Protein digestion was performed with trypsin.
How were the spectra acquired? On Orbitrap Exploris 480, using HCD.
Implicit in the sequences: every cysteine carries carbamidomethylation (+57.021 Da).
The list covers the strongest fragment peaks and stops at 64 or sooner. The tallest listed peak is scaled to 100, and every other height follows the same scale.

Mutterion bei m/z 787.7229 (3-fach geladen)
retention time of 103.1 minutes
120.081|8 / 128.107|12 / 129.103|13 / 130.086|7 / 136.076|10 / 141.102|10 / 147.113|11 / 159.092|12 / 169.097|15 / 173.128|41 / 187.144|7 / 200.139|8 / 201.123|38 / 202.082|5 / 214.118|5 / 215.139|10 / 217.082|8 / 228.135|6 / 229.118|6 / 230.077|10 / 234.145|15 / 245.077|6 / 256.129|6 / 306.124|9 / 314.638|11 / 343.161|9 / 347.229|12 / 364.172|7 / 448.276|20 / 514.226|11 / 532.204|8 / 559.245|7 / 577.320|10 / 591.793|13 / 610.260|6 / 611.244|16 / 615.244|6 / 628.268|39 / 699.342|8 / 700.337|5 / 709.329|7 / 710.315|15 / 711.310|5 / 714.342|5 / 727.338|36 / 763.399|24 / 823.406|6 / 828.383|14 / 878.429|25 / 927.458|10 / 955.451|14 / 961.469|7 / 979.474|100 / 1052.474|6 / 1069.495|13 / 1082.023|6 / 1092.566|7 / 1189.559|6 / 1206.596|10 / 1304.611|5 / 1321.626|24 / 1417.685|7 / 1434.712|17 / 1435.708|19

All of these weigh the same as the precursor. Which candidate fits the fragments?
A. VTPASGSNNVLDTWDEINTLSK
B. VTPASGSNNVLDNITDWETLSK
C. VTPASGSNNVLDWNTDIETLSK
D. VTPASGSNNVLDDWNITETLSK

B, peptide VTPASGSNNVLDNITDWETLSK.

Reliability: very high
Identified fragments: 147.113 (y1), 234.145 (y2), 347.229 (y3), 448.276 (y4), 577.320 (y5), 763.399 (y6), 878.429 (y7), 979.474 (y8), 1092.566 (y9), 1206.596 (y10), 1321.626 (y11), 1434.712 (y12), 201.123 (b2), 714.342 (b8), 828.383 (b9), 927.458 (b10), 129.103 (y1-H2O), 130.086 (y1-NH3), 961.469 (y8-H2O), 1304.611 (y11-NH3), 1417.685 (y12-NH3), 173.128 (a2), 141.102 (int. PA-CO), 169.097 (int. PA), 187.144 (int. IT-CO), 200.139 (int. NI-CO), 202.082 (int. SN), 214.118 (int. NV), 215.139 (int. IT), 217.082 (int. TD), 228.135 (int. NI), 229.118 (int. LD), 230.077 (int. DN), 256.129 (int. PAS), 343.161 (int. LDN), 514.226 (int. PASGSN), 532.204 (int. TDWE), 159.092 (immonium W), 1435.708 (y12 M+1)